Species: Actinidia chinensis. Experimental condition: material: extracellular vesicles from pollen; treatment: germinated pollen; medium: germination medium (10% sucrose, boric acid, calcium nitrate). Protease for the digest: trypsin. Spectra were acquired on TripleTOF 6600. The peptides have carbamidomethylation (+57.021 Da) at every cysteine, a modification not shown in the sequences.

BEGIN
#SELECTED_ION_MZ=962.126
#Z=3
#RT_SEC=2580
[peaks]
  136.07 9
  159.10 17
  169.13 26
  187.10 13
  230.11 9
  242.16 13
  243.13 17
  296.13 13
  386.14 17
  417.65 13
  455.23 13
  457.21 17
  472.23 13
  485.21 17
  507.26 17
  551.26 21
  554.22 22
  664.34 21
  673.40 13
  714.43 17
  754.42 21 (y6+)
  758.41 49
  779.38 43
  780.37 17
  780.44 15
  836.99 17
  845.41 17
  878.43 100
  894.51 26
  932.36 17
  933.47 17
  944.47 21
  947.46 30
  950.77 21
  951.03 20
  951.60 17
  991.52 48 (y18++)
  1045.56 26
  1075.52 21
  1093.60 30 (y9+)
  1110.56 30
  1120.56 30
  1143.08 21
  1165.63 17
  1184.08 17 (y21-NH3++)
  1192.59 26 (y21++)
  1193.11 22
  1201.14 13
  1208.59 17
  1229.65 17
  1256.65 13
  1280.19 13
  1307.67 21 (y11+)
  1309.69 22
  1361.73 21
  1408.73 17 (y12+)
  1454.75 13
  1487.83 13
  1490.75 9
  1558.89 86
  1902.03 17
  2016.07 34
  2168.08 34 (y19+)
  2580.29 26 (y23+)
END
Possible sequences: {"(ac)-M(ox)DPVSEWGNTSLTTVDPEIHDLIEK": "45%", "(ac)-MDPVSEW(ox)GNTSLTTVDPEIHDLIEK": "45%"}
These differ only in where the modification sits.
Taxon: Actinidia chinensis
Neutral mass: 2883.356 Da